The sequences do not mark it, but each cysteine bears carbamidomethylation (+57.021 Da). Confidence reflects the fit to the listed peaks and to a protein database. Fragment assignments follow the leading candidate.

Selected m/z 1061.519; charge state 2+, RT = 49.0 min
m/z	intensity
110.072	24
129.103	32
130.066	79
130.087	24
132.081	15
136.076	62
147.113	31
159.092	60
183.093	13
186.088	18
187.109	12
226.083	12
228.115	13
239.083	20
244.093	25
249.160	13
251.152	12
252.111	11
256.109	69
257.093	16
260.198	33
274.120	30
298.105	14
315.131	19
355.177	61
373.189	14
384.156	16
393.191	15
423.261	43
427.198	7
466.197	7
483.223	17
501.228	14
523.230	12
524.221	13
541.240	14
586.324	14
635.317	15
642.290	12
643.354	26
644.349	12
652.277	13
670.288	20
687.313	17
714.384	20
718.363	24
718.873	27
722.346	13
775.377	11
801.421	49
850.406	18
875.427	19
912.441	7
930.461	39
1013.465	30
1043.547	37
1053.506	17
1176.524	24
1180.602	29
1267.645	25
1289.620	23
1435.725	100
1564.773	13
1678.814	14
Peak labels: y_1 147.11 | y_2 260.20 | y_3 423.26 | y_4 586.32 | y_5 643.35 | y_6 714.38 | y_7 801.42 | y_8 930.46 | y_9 1043.55 | y_10 1180.60 | y_11 1267.65 | y_13 1435.73 | y_13²⁺ 718.36 | y_14 1564.77 | y_15 1678.81 | y_16²⁺ 875.43 | b_2 274.12 | b_3 373.19 | b_6 687.31 | y_1-H2O 129.10 | y_1-NH3 130.09 | y_8-H2O 912.44 | b_2-H2O 256.11 | b_3-H2O 355.18 | b_5-NH3 541.24 | b_6-NH3 670.29 | int. AN 186.09 | int. SV 187.11 | int. NE-H2O 226.08 | int. NE 244.09 | int. HL 251.15 | int. ANE 315.13 | int. GYY 384.16 | int. PASH 393.19 | int. PASHLE 635.32 | immonium H 110.07 | immonium Y 136.08 | immonium W 159.09
First choice: WSVANEPASHLESAGYYLK (very high, 99%)
Monoisotopic mass: 2121.0167 Da | Bond coverage: 16 of 18 | From protein: Beta-glucuronidase (GUSB, P08236) | Position in protein: 446-464 | Observed mass: 2121.023 Da

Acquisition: The origin of the sample is Homo sapiens. Ions fragmented via HCD.